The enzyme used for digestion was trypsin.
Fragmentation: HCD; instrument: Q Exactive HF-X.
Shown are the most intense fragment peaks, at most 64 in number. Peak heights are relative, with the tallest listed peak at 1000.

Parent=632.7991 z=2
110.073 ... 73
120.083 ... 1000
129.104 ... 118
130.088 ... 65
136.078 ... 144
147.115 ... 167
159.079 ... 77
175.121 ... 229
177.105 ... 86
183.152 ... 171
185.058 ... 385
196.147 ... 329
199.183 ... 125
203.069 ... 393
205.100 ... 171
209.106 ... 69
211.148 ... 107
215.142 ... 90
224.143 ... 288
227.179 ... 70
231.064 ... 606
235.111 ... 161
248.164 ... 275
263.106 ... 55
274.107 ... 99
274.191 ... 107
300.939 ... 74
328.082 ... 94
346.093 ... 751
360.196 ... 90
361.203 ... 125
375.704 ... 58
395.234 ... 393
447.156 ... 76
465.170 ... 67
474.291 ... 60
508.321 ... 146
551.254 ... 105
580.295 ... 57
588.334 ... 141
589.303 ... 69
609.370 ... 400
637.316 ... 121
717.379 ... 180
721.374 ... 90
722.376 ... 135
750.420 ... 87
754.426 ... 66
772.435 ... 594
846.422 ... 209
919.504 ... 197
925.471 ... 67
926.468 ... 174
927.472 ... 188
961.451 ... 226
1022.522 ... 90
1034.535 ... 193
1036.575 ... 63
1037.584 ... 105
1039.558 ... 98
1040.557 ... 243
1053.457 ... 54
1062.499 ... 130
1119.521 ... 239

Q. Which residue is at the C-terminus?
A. K (lysine).

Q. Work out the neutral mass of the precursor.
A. With 1.00728 as the proton mass, (m/z − 1.00728) × 2 = 1263.584 Da.

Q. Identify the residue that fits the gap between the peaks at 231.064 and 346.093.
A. With a residue mass of 115.027, aspartate (D) matches the gap of 115.029.

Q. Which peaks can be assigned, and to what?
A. 147.115 y1 +K, 248.164 y2 +T, 395.234 y3 +F, 508.321 y4 +L, 609.370 y5 +T, 772.435 y6 +Y, 919.504 y7 +F, 1034.535 y8 +D, 231.064 b2 +DD, 346.093 b3 +D, 129.104 y1-18, 130.088 y1-17, 754.426 y6-18, 328.082 b3-18, 203.069 a2, 215.142 internal TL, 235.111 internal DF-28, 263.106 internal DF, 120.083 Imm-F, 136.078 Imm-Y

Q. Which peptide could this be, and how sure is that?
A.
1) DDDFYTLFTK | very high

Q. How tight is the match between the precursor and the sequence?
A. Against the calculated m/z of 632.7902, the error is +14.0 ppm.

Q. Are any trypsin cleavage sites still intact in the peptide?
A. Zero.